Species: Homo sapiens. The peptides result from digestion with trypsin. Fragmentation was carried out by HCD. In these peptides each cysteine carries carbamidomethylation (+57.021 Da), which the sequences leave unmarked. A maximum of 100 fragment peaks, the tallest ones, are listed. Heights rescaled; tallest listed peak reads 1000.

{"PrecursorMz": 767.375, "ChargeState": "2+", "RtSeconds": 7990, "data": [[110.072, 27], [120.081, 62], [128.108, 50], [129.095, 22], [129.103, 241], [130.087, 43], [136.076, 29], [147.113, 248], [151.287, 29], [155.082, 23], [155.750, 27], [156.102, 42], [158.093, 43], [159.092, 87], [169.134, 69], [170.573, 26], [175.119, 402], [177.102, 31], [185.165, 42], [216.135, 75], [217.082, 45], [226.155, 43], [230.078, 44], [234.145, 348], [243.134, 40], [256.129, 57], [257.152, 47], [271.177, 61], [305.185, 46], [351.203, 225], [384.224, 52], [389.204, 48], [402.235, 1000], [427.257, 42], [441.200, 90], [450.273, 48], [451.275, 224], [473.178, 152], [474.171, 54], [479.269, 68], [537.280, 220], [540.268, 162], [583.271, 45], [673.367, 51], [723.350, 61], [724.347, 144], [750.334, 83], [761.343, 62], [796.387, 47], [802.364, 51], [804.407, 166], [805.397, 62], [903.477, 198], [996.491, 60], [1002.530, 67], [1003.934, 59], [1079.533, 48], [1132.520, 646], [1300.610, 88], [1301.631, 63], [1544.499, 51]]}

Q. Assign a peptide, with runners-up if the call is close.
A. [Acetyl]-LTDCVVMRDPASK
Estimated probability: 0.99

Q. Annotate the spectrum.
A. a1+ at 128.108; y1-H2O+ at 129.103; y1-NH3+ at 130.087; y1+ at 147.113; b1+ at 156.102; y2-H2O+ at 216.135; internal TD at 217.082; y2+ at 234.145; internal PAS at 256.129; b2+ at 257.152; y3+ at 305.185; y4-H2O+ at 384.224; y4+ at 402.235; y6+ at 673.367; y7+ at 804.407; y8+ at 903.477; y9+ at 1002.530; b9+ at 1132.520; b11+ at 1300.610

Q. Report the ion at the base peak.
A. The ion observed at m/z 402.235 is y4+. It represents the last 4 residues (PASK), charge 1+.

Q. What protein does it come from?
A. Heterogeneous nuclear ribonucleoproteins A2/B1 (HNRNPA2B1, P22626), residues 47 to 59.

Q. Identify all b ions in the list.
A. b1, b2, b9 and b11.

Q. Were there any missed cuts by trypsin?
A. 1; cleavage was missed after R8.